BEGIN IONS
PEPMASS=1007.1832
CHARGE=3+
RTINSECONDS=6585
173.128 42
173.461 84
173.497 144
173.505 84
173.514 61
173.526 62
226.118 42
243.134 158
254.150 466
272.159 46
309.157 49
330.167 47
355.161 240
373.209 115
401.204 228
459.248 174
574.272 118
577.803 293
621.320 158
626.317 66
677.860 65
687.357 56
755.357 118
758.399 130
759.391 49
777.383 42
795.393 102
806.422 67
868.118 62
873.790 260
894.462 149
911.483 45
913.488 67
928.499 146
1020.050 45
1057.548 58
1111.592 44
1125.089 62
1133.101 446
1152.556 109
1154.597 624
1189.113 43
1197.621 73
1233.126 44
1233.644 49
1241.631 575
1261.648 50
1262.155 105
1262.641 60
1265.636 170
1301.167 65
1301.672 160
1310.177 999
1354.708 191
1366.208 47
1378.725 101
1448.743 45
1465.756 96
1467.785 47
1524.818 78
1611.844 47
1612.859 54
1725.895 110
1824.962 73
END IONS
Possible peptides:
#1 ASLEPGAEPETIVNSGLISPEGLAIDHFR (confident, 99%)
PTMs: none
Precursor error: -0.7 ppm
Explained intensity: 78%
Bond coverage: 21 of 28
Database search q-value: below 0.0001
Precursor neutral mass: 3018.528 Da
Order taken from the database: A1-L3, P9-E10, T11-I12, G22-L23, H27-R29
Assigned peaks: [(226.12, "internal PGA"), (243.13, "internal LE"), (254.15, "b(3)-H2O"), (272.16, "b(3)"), (330.17, "internal SLE"), (355.16, "internal EPGA"), (373.21, "a(4)"), (401.20, "b(4)"), (459.25, "y(3)"), (574.27, "y(4)"), (577.80, "y(10) 2+"), (621.32, "y(11) 2+"), (626.32, "b(7)"), (677.86, "y(12) 2+"), (687.36, "y(5)"), (755.36, "b(8)"), (758.40, "y(6)"), (806.42, "y(15) 2+"), (911.48, "y(8)-NH3"), (928.50, "y(8)"), (1020.05, "y(19) 2+"), (1057.55, "y(9)"), (1133.10, "y(21) 2+"), (1154.60, "y(10)"), (1189.11, "y(22)-NH3 2+"), (1197.62, "y(22) 2+"), (1233.13, "y(23) 2+"), (1241.63, "y(11)"), (1261.65, "y(24) 2+"), (1262.16, "y(24) 2+ iso1"), (1301.17, "y(25)-H2O 2+"), (1301.67, "y(25)-NH3 2+"), (1310.18, "y(25) 2+"), (1354.71, "y(12)"), (1465.76, "y(28)-H2O 2+"), (1467.79, "y(13)"), (1524.82, "y(14)"), (1611.84, "y(15)"), (1612.86, "y(15) iso1"), (1725.90, "y(16)"), (1824.96, "y(17)")]

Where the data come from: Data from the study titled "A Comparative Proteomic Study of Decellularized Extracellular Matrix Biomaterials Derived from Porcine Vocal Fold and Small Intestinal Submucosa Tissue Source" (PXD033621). The biological source of the sample is Sus scrofa. The protease here was trypsin. What were the spectra measured on? Orbitrap Fusion.